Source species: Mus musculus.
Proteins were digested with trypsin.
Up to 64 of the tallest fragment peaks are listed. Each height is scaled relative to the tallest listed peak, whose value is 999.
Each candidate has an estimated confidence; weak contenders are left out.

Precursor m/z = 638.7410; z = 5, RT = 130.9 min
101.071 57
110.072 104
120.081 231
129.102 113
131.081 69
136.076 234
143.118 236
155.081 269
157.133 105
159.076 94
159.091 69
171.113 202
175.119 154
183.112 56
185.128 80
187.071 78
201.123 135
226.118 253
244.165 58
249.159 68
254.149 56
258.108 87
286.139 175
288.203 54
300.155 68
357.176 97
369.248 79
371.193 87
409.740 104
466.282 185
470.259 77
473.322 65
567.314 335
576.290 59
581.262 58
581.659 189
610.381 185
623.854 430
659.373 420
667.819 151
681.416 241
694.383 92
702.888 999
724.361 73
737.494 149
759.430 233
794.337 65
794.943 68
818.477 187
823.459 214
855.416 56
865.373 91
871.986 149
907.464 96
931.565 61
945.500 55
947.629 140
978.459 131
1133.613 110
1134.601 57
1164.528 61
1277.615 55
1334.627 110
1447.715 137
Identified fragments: {"y1": 175.12, "y2": 288.20, "y3": 473.32, "y4": 610.38, "y5": 681.42, "y6": 818.48, "y6^2": 409.74, "y7": 931.57, "y7^2": 466.28, "y9": 1133.61, "y9^2": 567.31, "y10^2": 623.85, "y11^2": 659.37, "y12^2": 702.89, "y13^2": 759.43, "y14^2": 794.94, "y15^2": 823.46, "y16^2": 871.99, "y16^3": 581.66, "b2": 171.11, "b3": 286.14, "b4": 357.18, "b5": 470.26, "b14": 1334.63, "b14^2": 667.82, "b15": 1447.72, "b15^2": 724.36, "a2": 143.12, "internal SA-CO": 131.08, "internal PG": 155.08, "internal AL-CO": 157.13, "internal SA": 159.08, "internal LS-H2O": 183.11, "internal AL": 185.13, "internal AD": 187.07, "internal LS": 201.12, "internal PGA": 226.12, "internal ADA": 258.11, "internal DAL": 300.16, "internal ADAL": 371.19, "H immonium": 110.07}
Best match: VADALANAAGHLDDLPGALSALSDLHAHK[Carbamidomethyl]LR 75%; else VADALANAAGHLDDLPGALSALSDLHAH[Carbamidomethyl]KLR 15%
The site of the modification is ambiguous.